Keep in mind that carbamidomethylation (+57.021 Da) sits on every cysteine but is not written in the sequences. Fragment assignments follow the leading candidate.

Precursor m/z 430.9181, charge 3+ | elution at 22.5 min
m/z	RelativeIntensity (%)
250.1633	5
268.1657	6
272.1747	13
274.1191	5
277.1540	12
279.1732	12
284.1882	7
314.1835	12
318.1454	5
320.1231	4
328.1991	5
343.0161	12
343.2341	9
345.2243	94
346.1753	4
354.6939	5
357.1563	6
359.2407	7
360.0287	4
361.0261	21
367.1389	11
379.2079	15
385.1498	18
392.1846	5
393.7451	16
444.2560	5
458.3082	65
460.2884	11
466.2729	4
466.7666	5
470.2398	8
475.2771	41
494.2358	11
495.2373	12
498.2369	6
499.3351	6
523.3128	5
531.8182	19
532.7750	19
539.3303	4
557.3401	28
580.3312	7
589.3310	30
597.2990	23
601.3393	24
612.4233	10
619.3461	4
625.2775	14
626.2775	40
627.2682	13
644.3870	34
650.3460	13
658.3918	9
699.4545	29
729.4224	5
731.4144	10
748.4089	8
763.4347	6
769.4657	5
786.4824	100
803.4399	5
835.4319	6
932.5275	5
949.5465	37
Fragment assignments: 343.2341 = y3 +PVK | 499.3351 = y4 +R | 612.4233 = y5 +L | 699.4545 = y6 +S | 786.4824 = y7 +S | 393.7451 = y7(2+) | 949.5465 = y8 +Y | 475.2771 = y8(2+) | 531.8182 = y9(2+) +L | 589.3310 = y10(2+) +D | 932.5275 = y8-NH3 | 466.2729 = y8-H2O(2+) | 466.7666 = y8-NH3(2+) | 580.3312 = y10-H2O(2+) | 392.1846 = DLY internal | 444.2560 = SSLR internal
Best match: LDLYSSLRPVK
Estimated confidence: 0.99
Molecular formula: C59H99N15O17 | Precursor mass error: -1.4 ppm | Bond coverage: 8 of 10 | Observed mass: 1289.732 Da | Stretches of unproven order: P9-K11

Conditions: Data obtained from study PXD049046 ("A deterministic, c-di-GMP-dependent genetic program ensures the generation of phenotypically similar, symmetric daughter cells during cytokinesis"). The sample comes from Myxococcus xanthus. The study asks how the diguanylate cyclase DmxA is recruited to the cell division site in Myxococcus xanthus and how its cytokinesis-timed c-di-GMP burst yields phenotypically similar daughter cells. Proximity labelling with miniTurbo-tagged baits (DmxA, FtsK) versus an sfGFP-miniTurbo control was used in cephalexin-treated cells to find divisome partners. The sample: material: cells; treatment: biotin 100 µM and cephalexin 35 µg/ml; time: 4 h; medium: 1% CTT liquid medium; extract: streptavidin enrichment of biotinylated proteins, on-bead tryptic digest. Digestion of the proteins employed trypsin. Instrument = Orbitrap Exploris 480; fragmentation = HCD.